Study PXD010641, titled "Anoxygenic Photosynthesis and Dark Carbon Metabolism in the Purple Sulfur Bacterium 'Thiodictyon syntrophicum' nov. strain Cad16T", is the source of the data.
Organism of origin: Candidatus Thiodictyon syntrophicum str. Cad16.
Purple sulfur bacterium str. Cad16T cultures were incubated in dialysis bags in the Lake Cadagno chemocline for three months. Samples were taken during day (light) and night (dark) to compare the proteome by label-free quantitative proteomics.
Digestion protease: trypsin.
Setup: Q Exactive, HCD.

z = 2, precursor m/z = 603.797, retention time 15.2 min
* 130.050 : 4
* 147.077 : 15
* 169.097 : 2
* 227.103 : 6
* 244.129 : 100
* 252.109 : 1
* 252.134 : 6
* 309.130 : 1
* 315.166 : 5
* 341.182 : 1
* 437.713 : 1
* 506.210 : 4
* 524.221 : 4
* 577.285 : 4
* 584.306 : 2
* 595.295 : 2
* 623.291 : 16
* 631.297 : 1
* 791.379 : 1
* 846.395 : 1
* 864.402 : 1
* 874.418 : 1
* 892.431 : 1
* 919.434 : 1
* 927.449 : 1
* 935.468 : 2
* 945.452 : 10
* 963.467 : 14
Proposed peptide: GGHGGGTVPATAPQ
Assignment confidence: high, 99%
Modified residues: none
Molecular formula: C50H79N17O18
Bonds covered: 8 of 13
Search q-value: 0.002
Source protein: Cytochrome d terminal oxidase subunit 1 (THSYN_18915, A0A2K8UB78)
Taxon: Candidatus Thiodictyon
Specificity: one end was not made by the enzyme
Order not shown by the fragments: G1-H3, G5-T7, P9-A10
Ion assignments:
* 130.050 = y1-NH3
* 147.077 = y1
* 169.097 = int(PA)
* 227.103 = y2-NH3
* 244.129 = y2
* 252.109 = b3
* 309.130 = b4
* 315.166 = y3
* 341.182 = int(PATA)
* 437.713 = b11-H2O++
* 506.210 = b7-H2O
* 524.221 = b7
* 584.306 = y6
* 595.295 = a8
* 623.291 = b8
* 791.379 = b10
* 874.418 = b11-H2O
* 892.431 = b11
* 935.468 = a12
* 945.452 = b12-H2O
* 963.467 = b12